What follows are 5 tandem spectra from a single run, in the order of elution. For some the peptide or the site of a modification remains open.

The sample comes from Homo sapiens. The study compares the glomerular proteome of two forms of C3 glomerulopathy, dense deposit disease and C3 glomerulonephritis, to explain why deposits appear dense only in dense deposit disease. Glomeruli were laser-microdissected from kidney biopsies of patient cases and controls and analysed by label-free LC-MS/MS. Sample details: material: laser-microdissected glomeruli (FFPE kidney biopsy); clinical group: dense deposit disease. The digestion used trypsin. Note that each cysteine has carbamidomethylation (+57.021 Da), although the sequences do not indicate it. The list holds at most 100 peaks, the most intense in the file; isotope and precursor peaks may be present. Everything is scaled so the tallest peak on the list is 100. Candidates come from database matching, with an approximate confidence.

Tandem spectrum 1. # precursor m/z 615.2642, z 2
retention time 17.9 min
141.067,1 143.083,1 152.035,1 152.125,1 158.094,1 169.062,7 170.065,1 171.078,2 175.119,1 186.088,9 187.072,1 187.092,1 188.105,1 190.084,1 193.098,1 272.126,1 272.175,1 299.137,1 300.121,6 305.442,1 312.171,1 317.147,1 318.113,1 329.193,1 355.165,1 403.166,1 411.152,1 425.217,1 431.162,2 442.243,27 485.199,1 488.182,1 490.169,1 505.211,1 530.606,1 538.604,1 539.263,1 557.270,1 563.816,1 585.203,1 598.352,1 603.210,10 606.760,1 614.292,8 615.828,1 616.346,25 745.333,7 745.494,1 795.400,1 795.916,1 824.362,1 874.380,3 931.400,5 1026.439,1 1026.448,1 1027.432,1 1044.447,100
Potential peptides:
1. GQP(ox)GEMGDP(ox)GPR, probability 0.35
2. something unlisted, probability 0.65
Peak labels:
  143.083 int. P(ox)G-CO
  158.094 a2
  169.062 b2-NH3
  170.065 b2-NH3+i
  171.078 int. P(ox)G
  175.119 y1
  186.088 b2
  187.072 int. GE
  187.092 b2+i
  272.175 y2
  299.137 b3
  300.121 int. P(ox)GE
  312.171 y3-NH3
  318.113 int. GEM
  329.193 y3
  425.217 y4-NH3
  431.162 int. P(ox)GEM
  442.243 y4
  485.199 b5
  488.182 int. P(ox)GEMG
  539.263 y5-H2O
  557.270 y5
  603.210 int. P(ox)GEMGD
  606.760 precursor-NH3(2+)
  745.333 y7
  874.380 y8
  931.400 y9
  1026.439 y10-H2O
  1044.447 y10

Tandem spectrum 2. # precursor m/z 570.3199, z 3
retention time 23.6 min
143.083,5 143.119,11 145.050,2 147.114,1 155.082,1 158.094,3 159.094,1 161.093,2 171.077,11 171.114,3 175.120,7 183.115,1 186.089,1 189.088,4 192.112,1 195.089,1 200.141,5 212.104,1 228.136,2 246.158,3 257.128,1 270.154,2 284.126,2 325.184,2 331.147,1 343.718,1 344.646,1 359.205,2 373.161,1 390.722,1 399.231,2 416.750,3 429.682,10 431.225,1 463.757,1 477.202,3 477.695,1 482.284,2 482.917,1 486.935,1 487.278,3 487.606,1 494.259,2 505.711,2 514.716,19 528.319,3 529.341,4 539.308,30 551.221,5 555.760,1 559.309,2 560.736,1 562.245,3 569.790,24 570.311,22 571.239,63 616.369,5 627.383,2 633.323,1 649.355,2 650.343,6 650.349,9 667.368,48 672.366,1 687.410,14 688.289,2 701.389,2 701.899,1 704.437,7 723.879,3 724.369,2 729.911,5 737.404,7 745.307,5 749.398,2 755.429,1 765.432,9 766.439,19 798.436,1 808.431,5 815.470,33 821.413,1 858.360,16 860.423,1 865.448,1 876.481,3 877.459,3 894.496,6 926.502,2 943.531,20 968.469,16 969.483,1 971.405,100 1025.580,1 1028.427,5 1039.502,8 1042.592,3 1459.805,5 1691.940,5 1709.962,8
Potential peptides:
1. STVK(me)VSAQQVQGVHAR, probability 0.85
2. something unlisted, probability 0.15
Modifications: methylation on K4
Peak labels:
  158.094 y1-NH3
  161.093 a2
  171.077 b2-H2O
  175.120 y1
  186.089 int. QG
  189.088 b2
  192.112 y3(2+)
  200.141 int. QV-CO
  228.136 int. QV
  246.158 y2
  257.128 int. QQ
  270.154 y5(2+)
  399.231 b8-H2O(2+)
  463.757 b9-NH3(2+)
  482.284 y4
  529.341 b5
  539.308 y5
  616.369 b6
  650.343 y6-NH3
  667.368 y6
  687.410 b7
  723.879 b14-NH3(2+)
  749.398 y7-NH3
  766.439 y7
  798.436 b8-NH3
  815.470 b8
  877.459 y8-NH3
  894.496 y8
  926.502 b9-NH3
  943.531 b9
  1025.580 b10-NH3
  1042.592 b10

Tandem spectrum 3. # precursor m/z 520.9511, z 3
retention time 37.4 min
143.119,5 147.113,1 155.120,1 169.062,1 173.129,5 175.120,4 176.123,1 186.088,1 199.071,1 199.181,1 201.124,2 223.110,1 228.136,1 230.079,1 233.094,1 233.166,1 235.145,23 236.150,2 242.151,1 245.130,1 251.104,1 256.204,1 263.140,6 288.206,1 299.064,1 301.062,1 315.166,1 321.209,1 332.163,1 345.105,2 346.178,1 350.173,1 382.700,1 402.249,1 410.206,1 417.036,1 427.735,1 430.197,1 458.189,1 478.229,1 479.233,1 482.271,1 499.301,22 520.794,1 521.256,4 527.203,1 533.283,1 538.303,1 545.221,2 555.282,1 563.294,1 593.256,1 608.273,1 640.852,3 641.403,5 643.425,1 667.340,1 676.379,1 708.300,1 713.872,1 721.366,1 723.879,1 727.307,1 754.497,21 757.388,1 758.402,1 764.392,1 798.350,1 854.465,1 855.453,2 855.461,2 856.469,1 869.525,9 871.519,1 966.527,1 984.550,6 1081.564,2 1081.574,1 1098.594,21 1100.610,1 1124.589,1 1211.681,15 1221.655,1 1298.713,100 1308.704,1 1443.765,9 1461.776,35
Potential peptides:
1. VYSLNDDLK(ac)PAKR, probability 0.50
2. VYSLNDDLKPAK(ac)R, probability 0.35
Same sequence; the site is what is uncertain.
Peak labels (best match):
  143.119 K(ac) immonium
  173.129 int. SL-CO
  175.120 y1
  176.123 y1+i
  201.124 int. SL
  223.110 int. YS-CO
  228.136 int. LN
  230.079 int. ND
  233.094 int. YS-H2O
  235.145 a2
  236.150 a2+i
  245.130 b2-H2O
  251.104 int. YS
  263.140 b2
  315.166 int. SLN
  321.209 y5(2+)
  332.163 b3-H2O
  345.105 int. NDD
  350.173 b3
  430.197 int. SLND
  458.189 int. LNDD
  478.229 int. YSLN
  640.852 y11-H2O(2+)
  754.497 y6
  869.525 y7
  984.550 y8
  1081.564 y9-NH3
  1098.594 y9
  1211.681 y10
  1298.713 y11
  1443.765 y12-H2O
  1461.776 y12

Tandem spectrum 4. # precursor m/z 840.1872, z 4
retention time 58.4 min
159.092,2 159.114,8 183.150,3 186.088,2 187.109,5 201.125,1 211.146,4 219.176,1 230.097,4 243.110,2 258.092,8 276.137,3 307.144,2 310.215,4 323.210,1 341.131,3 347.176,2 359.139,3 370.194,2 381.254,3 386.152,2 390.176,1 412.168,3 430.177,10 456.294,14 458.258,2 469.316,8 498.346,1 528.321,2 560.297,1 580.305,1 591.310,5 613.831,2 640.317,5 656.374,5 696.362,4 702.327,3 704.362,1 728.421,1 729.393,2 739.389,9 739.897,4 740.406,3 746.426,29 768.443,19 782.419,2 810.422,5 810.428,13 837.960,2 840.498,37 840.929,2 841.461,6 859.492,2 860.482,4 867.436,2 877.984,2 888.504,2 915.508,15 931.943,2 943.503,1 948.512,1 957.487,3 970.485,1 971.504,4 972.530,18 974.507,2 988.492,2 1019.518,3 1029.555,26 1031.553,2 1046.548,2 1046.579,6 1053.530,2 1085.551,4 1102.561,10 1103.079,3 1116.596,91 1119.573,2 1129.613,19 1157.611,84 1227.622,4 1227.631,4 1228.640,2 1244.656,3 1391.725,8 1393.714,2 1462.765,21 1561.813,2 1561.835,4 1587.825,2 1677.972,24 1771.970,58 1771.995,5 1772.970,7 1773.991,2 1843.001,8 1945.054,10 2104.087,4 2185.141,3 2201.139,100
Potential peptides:
1. SVLRPSQFGGQPCTAPLVAFQPCIPSK(me)LCK, probability 0.85
2. something unlisted, probability 0.15
Modifications: methylation on K27
Peak labels:
  159.114 a2
  183.150 int. PL-CO
  186.088 int. GQ
  187.109 b2
  211.146 int. PL
  230.097 int. PC-CO
  243.110 int. GGQ
  258.092 int. PC
  276.137 int. QF
  307.144 y2
  310.215 int. PLV
  341.131 int. PCT-H2O
  347.176 int. AFQ
  359.139 int. PCT
  381.254 int. APLV
  386.152 int. QPC
  390.176 int. QFGG
  430.177 int. PCTA
  456.294 b4
  458.258 b8(2+)
  528.321 int. PLVAF
  613.831 y10-H2O(2+)
  640.317 int. PCTAPL
  696.362 y11(2+)
  728.421 y6-H2O
  729.393 y6-NH3
  746.426 y6
  768.443 b7
  837.960 y14(2+)
  915.508 b8
  972.530 b9
  1029.555 b10
  1116.596 y9
  1129.613 a11
  1157.611 b11
  1227.622 y10-NH3
  1244.656 y10
  1391.725 y11
  1462.765 y12
  1561.813 y13
  1771.970 y15
  1772.970 y15+i
  1843.001 y16
  2104.087 y18
  2201.139 y19

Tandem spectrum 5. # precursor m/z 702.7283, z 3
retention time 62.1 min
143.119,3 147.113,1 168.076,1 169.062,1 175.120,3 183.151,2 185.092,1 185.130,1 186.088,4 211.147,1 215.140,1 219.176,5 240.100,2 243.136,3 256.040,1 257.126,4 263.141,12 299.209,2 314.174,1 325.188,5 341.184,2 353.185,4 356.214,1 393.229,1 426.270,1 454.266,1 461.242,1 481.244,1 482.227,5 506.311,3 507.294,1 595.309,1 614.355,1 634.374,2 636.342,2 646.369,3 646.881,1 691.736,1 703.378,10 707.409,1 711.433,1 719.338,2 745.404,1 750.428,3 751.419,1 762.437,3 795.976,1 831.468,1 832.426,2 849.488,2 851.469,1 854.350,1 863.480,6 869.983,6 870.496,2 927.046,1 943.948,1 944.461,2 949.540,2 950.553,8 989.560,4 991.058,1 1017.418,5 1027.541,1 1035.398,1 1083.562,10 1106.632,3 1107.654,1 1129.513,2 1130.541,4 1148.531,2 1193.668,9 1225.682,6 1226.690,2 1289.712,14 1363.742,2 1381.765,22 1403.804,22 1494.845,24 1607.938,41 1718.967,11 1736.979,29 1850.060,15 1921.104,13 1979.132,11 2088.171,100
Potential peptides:
1. QGALELIKK(ac)GYTQQLAFR, probability 0.45
2. QGALELIK(ac)KGYTQQLAFR, probability 0.40
Same sequence; the site is what is uncertain.
Peak labels (best match):
  143.119 K(ac) immonium
  168.076 b2-H2O
  169.062 b2-NH3
  175.120 y1
  185.130 int. AL
  186.088 b2
  215.140 int. LE-CO
  240.100 b3-NH3
  243.136 int. LE
  257.126 b3
  299.209 int. KK(ac)
  314.174 int. ALE
  353.185 b4-NH3
  393.229 y3
  481.244 b5-H2O
  482.227 b5-NH3
  506.311 y4
  595.309 b6-NH3
  634.374 y5
  707.409 b7-H2O
  745.404 y6-NH3
  762.437 y6
  863.480 y7
  989.560 y17(2+)
  1083.562 y9
  1363.742 y11-H2O
  1381.765 y11
  1494.845 y12
  1607.938 y13
  1718.967 y14-H2O
  1736.979 y14
  1850.060 y15
  1921.104 y16